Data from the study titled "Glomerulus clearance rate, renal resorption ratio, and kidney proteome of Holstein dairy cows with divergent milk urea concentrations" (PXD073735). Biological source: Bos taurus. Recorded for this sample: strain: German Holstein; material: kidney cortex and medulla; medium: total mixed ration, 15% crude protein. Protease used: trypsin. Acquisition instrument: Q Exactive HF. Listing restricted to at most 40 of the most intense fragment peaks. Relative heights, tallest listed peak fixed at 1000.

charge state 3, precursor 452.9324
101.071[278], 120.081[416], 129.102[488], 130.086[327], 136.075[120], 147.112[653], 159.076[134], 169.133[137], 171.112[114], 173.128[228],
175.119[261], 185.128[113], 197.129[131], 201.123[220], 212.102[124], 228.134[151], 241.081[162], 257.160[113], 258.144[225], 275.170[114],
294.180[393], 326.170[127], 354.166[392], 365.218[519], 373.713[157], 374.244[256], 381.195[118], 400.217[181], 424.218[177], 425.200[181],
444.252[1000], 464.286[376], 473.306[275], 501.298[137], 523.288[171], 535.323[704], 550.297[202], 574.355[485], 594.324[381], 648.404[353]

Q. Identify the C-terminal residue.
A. Lysine (K)

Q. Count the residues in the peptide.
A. Its length is 13 residues.

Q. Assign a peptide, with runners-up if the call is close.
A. LSQALGNVTVVQK
Certainty: firm, 99%

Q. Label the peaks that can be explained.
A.
147.112 → y1+
129.102 → y1-H2O+
574.355 → y5+
130.086 → y1-NH3+
101.071 → Imm-Q
473.306 → y4+
374.244 → y3+
173.128 → a2+
258.144 → y2-NH3+
201.123 → b2+
400.217 → b4+
275.170 → y2+
257.160 → y2-H2O+
Likely also present: QEIAVAFK/2 at m/z 453.26, with y2+ 294.180, y3+ 365.218, y4+ 464.286, y5+ 535.323, y6+ 648.404